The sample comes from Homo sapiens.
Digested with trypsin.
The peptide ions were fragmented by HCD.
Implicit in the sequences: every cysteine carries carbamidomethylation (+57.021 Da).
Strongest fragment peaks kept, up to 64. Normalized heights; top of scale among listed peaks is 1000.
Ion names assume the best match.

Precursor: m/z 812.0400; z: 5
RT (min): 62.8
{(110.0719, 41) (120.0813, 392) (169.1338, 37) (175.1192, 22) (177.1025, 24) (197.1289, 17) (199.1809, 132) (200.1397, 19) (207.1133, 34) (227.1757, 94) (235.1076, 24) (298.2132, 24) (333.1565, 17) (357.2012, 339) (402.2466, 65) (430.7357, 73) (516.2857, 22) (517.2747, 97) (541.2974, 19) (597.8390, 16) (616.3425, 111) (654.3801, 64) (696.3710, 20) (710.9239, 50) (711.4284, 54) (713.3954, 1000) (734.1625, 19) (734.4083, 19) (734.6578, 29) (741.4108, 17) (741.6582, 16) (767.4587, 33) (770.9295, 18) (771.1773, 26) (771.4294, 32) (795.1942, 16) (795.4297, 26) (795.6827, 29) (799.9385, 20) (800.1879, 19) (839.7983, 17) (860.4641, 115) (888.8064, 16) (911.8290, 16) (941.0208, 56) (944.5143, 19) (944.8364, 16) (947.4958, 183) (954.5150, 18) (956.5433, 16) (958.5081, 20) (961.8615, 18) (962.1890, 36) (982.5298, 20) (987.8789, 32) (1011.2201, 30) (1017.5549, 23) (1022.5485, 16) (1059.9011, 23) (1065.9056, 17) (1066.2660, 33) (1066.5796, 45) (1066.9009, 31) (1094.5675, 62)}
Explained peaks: 175.1192 (y1 +R); 402.2466 (y3 +NL); 517.2747 (y4 +D); 616.3425 (y5 +V); 713.3954 (y6 +P); 357.2012 (y6++); 860.4641 (y7 +F); 430.7357 (y7++); 947.4958 (y8 +S); 1094.5675 (y9 +F); 227.1757 (b2 +LL); 298.2132 (b3 +A); 516.2857 (b5 +SM); 654.3801 (b13++); 710.9239 (b14++ +I); 767.4587 (b15++ +I); 941.0208 (b18++ +TMD); 987.8789 (b27+++); 1065.9056 (b29+++ +FS); 696.3710 (y6-NH3); 199.1809 (a2); 169.1338 (int. PV-CO); 197.1289 (int. PV); 200.1397 (int. AK); 207.1133 (int. FS-CO); 235.1076 (int. FS); 333.1565 (int. QGF); 110.0719 (immonium H); 120.0813 (immonium F); 711.4284 (b14++ M+1)
Best hit: LLASMLAKAGLTHIITMDLHQKEIQGFFSFPVDNLR via the M+1 peak, 85%
Mods: none | Formula: C185H296N48O50S2 | Explained intensity: 81% | Protein: Phosphoribosyl pyrophosphate synthase-associated protein 1 (PRPSAP1, Q14558) | Protein positions: 117-152 | Protein's organism: Homo sapiens | Observed mass: 4055.164 Da (M+1 peak) | Order taken from the database: S4-M5, L6-H13, T16-D18, L19-F27, N34-L35